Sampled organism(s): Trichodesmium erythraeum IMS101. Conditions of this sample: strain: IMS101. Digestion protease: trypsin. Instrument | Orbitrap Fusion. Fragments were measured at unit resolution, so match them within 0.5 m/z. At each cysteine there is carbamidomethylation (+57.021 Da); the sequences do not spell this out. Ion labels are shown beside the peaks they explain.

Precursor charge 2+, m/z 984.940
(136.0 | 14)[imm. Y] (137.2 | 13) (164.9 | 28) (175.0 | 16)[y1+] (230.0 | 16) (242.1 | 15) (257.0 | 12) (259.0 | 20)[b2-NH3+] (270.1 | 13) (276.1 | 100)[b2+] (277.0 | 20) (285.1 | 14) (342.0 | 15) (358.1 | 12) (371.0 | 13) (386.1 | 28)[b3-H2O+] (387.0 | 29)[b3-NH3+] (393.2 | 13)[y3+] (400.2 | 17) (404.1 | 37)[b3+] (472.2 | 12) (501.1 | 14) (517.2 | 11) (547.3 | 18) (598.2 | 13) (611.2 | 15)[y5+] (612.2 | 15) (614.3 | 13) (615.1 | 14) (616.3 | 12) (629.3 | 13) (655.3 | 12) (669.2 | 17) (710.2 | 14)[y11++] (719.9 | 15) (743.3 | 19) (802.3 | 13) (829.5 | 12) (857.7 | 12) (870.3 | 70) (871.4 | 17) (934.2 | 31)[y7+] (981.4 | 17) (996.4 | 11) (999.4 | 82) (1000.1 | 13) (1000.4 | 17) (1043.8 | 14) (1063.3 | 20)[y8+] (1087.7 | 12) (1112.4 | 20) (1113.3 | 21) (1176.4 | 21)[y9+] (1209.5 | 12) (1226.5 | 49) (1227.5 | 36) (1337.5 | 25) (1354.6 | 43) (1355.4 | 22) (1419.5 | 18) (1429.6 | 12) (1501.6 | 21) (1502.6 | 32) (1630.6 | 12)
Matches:
#1 FQQFQNLECYFAM[Oxidation]AR 99%
Modified residues: oxidation on M13; Formula: C88H125N23O25S2; Monoisotopic mass: 1967.8658 Da; Intensity explained: 26%; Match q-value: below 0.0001; Taxon: Trichodesmium erythraeum; Stretches of unproven order: F1-Q2, Q5-N6, C9-Y10, F11-A12, M13-A14